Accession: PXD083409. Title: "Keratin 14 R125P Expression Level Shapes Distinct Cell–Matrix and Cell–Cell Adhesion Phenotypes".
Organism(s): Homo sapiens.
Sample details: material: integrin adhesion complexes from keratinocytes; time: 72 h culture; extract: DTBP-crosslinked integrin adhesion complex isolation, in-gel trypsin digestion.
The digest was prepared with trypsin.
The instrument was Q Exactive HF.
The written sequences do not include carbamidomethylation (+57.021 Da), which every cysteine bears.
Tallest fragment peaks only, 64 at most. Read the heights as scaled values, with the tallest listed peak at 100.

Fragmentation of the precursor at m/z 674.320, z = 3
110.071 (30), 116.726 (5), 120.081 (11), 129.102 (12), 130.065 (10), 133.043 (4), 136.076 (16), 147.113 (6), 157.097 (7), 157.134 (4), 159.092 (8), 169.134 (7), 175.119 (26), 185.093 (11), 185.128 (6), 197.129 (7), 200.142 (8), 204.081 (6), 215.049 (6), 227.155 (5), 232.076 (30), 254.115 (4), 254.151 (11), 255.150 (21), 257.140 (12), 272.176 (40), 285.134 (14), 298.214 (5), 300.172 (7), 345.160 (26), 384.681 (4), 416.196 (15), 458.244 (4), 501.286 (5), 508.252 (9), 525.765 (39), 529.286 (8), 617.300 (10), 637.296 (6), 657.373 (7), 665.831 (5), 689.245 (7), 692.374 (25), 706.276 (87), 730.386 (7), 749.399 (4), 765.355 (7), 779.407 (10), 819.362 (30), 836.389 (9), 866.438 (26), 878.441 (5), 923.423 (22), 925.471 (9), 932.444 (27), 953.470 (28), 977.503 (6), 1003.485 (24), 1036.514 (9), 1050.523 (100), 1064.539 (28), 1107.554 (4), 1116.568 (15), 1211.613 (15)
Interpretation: QLAEGASEQALSAQEGFER - 90%
Modified residues: none
Molecular formula: C84H133N25O33
Theoretical neutral mass: 2019.9498 Da
Share of listed intensity explained: 14%
Bond coverage: 8 of 18
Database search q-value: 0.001
Source protein: Laminin subunit beta-3 (LAMB3, Q13751)
Species: Homo sapiens
Precursor neutral mass: 2019.938 Da
Residues whose order the peaks leave open: Q1-Q9, G16-E18
Ions assigned: 120.081 imm. F, 175.119 y1, 508.252 y4, 637.296 y5, 765.355 y6, 819.362 y7-NH3, 836.389 y7, 923.423 y8, 1036.514 y9, 1107.554 y10